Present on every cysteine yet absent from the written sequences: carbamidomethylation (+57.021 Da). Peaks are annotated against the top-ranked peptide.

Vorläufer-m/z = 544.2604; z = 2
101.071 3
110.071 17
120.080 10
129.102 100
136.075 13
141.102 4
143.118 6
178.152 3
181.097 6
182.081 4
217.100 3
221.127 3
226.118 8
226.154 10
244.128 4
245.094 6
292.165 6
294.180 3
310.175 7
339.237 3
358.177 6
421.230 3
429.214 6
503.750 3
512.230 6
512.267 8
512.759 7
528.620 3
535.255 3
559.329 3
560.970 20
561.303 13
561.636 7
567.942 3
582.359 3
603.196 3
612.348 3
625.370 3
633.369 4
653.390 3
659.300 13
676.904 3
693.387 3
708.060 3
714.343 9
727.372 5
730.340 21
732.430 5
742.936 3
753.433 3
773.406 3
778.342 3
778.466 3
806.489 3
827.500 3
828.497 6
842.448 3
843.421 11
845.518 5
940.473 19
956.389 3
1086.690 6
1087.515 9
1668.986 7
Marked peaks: {"182.081": "y1", "310.175": "y2", "512.230": "y4", "659.300": "y5", "730.340": "y6", "843.421": "y7", "940.473": "y8", "245.094": "b2", "358.177": "b3", "429.214": "b4", "778.342": "b7", "292.165": "y2-18", "181.097": "b2-64", "294.180": "b3-64", "714.343": "b7-64", "217.100": "a2", "535.255": "parent-18(2+)", "1087.515": "parent", "120.080": "immonium F", "136.075": "immonium Y"}
Best hit: M[+15.9949]PLAFSDKY
Estimated confidence: firm, 99%
Chemical formula: C50H74N10O15S
Precursor mass error: +0.6 ppm
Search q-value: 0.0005

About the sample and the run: Sample conditions: organism: Homo sapiens infected with Mycobacterium bovis BCG; strain: THP-1; material: macrophage-like cells (PMA-differentiated); treatment: infection with BCG-GFP; extract: HLA class I-bound peptides (W6/32 immunoprecipitation); fraction: pooled even HPLC fractions. These are peptides measured without any protease digest. Measurements were performed with Orbitrap Fusion Lumos as the instrument.